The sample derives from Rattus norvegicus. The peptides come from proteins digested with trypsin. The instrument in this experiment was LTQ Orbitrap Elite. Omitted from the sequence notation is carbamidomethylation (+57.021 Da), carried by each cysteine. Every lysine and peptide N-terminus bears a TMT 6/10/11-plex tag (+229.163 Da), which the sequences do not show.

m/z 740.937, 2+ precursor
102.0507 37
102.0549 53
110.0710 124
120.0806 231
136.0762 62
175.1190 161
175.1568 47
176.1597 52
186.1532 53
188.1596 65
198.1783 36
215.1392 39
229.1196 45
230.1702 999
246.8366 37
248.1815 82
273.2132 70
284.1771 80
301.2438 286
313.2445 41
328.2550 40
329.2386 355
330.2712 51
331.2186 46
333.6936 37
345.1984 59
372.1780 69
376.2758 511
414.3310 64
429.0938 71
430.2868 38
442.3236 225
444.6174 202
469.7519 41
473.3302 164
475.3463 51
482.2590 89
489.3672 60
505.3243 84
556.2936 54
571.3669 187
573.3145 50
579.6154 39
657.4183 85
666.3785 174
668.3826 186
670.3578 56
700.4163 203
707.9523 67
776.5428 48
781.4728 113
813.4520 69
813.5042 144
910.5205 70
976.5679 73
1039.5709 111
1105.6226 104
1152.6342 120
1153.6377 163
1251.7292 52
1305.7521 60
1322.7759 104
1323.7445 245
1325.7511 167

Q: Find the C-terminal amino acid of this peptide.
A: K, that is, lysine.

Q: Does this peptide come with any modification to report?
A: No reportable modification.

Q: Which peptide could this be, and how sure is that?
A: VIEEIYEK
Probability: 99%

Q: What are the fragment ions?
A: {"immonium E": 102.05, "immonium Y": 136.08, "cleaved tag": 230.17, "a1": 301.24, "b1": 329.24, "internal IEE": 372.18, "y1": 376.28, "a2": 414.33, "b2": 442.32, "y2": 505.32, "b3": 571.37, "y3": 668.38, "b4": 700.42, "y4": 781.47, "b5": 813.50, "y5": 910.52, "b6": 976.57, "y6": 1039.57, "b7": 1105.62, "y7": 1152.63, "y7 isotope": 1153.64}

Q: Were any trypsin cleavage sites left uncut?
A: Zero.